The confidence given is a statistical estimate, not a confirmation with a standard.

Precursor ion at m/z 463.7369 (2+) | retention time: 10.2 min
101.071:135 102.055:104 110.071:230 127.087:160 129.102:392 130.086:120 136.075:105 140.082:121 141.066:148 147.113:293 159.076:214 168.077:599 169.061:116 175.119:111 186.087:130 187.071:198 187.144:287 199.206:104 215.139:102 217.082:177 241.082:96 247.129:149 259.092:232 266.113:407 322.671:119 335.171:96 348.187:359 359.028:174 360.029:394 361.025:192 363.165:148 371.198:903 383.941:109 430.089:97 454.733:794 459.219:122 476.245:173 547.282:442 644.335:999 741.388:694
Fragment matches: 101.071 = a1, 129.102 = y1-H2O, 130.086 = y1-NH3, 147.113 = y1, 168.077 = b2-H2O, 169.061 = b2-NH3, 186.087 = b2, 266.113 = b3-NH3, 322.671 = y7 2+, 348.187 = y4, 363.165 = b4-NH3, 371.198 = y8 2+, 454.733 = precursor-H2O 2+, 459.219 = y5-NH3, 476.245 = y5, 547.282 = y6, 644.335 = y7, 741.388 = y8
Candidate peptides:
  QGPPAQGGSK - 99%
Taxon: Homo sapiens

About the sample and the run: This one is from Homo sapiens. Recorded for this sample: material: saliva; clinical group: healthy; fraction: 7. Fragmentation | HCD.